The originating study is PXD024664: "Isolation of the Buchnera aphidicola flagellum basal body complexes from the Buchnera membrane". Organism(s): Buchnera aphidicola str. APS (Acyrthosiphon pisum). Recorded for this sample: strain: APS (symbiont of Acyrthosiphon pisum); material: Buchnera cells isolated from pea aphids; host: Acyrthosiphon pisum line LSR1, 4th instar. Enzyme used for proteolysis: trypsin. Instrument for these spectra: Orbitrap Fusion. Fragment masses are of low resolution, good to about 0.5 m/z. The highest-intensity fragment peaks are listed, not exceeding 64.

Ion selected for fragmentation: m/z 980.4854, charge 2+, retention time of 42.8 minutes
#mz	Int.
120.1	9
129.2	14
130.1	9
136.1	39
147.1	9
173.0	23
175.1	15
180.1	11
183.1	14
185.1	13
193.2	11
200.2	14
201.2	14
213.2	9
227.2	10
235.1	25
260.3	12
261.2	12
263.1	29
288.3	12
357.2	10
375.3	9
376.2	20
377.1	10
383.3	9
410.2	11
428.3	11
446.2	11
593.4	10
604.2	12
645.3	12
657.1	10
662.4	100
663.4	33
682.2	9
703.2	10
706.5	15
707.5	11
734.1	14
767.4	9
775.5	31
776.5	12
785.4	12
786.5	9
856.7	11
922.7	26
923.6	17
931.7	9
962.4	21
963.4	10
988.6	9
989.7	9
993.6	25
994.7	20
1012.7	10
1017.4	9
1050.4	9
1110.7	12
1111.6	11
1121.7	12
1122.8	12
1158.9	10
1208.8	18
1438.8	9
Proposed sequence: VYIM(ox)DNSQAFLPNYLR
Match confidence: 99%
Mods: oxidation on M4
Formula: C89H134N22O26S
Precursor error: +0.1 ppm
Intensity explained: 46%
Measured neutral mass: 1958.956 Da
Labelled peaks:
immonium F: 120.1
immonium Y: 136.1
y1: 175.1
a2: 235.1
b2: 263.1
y2: 288.3
b3: 376.2
y5: 662.4
y5 M+1: 663.4
y6: 775.5
y6 M+1: 776.5
y7: 922.7
y7 M+1: 923.6
y8: 993.6
y8 M+1: 994.7
y9: 1121.7
y10: 1208.8